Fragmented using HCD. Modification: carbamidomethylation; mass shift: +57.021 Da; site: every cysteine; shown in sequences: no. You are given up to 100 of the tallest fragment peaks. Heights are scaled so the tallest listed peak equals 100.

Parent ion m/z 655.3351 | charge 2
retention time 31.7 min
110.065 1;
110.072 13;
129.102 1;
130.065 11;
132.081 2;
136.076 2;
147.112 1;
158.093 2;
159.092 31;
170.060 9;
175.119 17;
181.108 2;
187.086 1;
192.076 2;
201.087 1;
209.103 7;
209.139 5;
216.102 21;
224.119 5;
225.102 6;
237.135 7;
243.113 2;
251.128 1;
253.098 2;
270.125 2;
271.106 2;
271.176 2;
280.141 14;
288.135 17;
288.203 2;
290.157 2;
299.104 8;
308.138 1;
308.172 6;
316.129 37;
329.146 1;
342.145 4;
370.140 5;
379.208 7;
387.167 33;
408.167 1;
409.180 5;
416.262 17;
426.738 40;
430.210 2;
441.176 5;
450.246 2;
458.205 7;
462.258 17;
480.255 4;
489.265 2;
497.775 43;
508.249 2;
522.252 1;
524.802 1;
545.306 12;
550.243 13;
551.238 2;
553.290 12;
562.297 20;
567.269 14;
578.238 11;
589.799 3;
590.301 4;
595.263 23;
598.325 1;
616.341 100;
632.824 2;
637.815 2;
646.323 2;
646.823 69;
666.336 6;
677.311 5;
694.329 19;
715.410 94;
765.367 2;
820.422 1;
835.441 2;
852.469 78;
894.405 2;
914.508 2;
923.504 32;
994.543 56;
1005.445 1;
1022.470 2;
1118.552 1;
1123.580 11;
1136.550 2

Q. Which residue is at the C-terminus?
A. R, arginine.

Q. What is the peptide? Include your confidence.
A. WEAAHVAEQLR
Reliability: 0.99

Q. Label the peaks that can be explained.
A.
110.072: Imm-H
158.093: y1-NH3
159.092: Imm-W
175.119: y1
181.108: AH-CO internal
201.087: EA internal
209.103: AH internal
209.139: HV-CO internal
237.135: HV internal
271.176: y2-NH3
280.141: AAH internal
288.135: a2
288.203: y2
308.172: AHV internal
316.129: b2
329.146: AEQ internal
379.208: AAHV internal
387.167: b3
409.180: EAAH internal
416.262: y3
426.738: y7++
430.210: a4
458.205: b4
462.258: y8++
489.265: y9-NH3++
497.775: y9++
545.306: y4
553.290: y10-H2O++
562.297: y10++
567.269: a5
595.263: b5
598.325: y5-H2O
616.341: y5
646.823: parent-NH3++
666.336: a6
694.329: b6
715.410: y6
765.367: b7
835.441: y7-NH3
852.469: y7
894.405: b8
923.504: y8
994.543: y9
1005.445: b9-NH3
1022.470: b9
1123.580: y10

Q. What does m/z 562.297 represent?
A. Assignment for m/z 562.297: y10++, i.e. the last 10 residues (EAAHVAEQLR), charge 2+.